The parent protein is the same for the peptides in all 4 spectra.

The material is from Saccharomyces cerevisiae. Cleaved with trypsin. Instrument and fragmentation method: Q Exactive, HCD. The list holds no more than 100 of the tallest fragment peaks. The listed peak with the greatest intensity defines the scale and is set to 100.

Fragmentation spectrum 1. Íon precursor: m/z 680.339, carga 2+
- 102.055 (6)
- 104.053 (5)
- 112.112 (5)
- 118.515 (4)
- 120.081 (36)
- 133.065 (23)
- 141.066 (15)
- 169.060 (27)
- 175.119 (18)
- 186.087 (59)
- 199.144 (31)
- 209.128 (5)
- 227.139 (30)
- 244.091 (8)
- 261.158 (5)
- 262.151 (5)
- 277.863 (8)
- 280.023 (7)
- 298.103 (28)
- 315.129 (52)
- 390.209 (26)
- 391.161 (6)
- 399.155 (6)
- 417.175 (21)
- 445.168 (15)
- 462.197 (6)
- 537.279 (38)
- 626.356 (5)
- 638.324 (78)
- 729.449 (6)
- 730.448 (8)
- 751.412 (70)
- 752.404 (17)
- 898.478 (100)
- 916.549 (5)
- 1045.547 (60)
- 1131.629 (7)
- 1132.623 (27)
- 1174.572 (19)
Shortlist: {"ANEFFLTFGASR": 0.99}
Assignments: 102.055 = imm E; 120.081 = imm F; 169.060 = b2-NH3; 175.119 = y1; 186.087 = b2; 244.091 = int. NE; 261.158 = int. FL; 262.151 = y2; 298.103 = b3-NH3; 315.129 = b3; 390.209 = y4; 391.161 = int. NEF; 445.168 = b4-NH3; 462.197 = b4; 537.279 = y5; 638.324 = y6; 751.412 = y7; 898.478 = y8; 1045.547 = y9

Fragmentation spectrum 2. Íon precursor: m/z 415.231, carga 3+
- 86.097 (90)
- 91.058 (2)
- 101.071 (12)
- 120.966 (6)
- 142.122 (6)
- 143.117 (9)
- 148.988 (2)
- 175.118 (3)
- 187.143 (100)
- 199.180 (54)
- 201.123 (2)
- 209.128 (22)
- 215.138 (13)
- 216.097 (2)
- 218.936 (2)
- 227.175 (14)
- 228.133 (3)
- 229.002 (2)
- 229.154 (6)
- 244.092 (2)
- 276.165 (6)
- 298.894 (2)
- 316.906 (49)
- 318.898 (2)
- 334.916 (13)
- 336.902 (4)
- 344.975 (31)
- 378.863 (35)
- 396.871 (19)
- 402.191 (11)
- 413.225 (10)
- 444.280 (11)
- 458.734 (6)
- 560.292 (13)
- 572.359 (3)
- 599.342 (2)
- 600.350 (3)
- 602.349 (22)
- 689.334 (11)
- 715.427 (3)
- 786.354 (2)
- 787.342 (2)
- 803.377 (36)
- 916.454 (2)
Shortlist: {"TILLNEFHTR": 0.99}
Assignments: 86.097 = imm L/I; 175.118 = y1; 187.143 = a2; 199.180 = int. IL-CO; 215.138 = b2; 216.097 = int. NE-CO; 227.175 = int. IL; 228.133 = int. LN; 244.092 = int. NE; 276.165 = y2; 402.191 = y6++; 413.225 = y3; 458.734 = y7++; 560.292 = y4; 689.334 = y5; 786.354 = y6-NH3; 803.377 = y6; 916.454 = y7

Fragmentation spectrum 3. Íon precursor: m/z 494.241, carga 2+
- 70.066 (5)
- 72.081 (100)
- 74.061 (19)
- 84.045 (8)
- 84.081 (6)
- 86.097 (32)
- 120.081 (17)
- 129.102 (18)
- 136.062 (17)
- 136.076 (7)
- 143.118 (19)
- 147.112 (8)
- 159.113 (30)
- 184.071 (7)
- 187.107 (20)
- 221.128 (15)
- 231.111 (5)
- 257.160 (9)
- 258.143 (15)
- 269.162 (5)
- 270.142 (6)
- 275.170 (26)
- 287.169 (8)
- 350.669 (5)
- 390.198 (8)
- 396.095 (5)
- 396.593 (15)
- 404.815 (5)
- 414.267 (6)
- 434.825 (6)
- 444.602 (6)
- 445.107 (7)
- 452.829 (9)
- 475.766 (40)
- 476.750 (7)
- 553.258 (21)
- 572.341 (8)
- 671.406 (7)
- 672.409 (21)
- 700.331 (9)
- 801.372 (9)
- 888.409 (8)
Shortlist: {"VSTFYDQK": 0.99}
Assignments: 72.081 = imm V; 74.061 = imm T; 84.045 = imm Q-NH3; 84.081 = imm K-NH3; 120.081 = imm F; 129.102 = y1-H2O; 136.076 = imm Y; 147.112 = y1; 159.113 = a2; 187.107 = b2; 257.160 = y2-H2O; 258.143 = y2-NH3; 270.142 = b3-H2O; 275.170 = y2; 350.669 = y5++; 390.198 = y3; 553.258 = y4; 700.331 = y5; 801.372 = y6; 888.409 = y7

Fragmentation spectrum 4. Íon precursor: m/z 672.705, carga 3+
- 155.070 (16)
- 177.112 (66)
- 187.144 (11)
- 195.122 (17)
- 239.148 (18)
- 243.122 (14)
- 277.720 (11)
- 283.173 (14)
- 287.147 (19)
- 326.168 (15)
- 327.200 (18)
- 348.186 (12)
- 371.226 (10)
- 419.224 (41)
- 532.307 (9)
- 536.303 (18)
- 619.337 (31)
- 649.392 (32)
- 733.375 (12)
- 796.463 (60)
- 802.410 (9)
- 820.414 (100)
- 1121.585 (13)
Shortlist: {"IPDLPIFVSTLSNSLASNK": 0.99}
Assignments: 326.168 = b3; 348.186 = y3; 419.224 = y4; 532.307 = y5; 536.303 = b5; 619.337 = y6; 649.392 = b6; 733.375 = y7; 796.463 = b7; 802.410 = y8-H2O; 820.414 = y8; 1121.585 = y11

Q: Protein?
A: Nucleolar pre-ribosomal-associated protein 1 (URB1, P34241).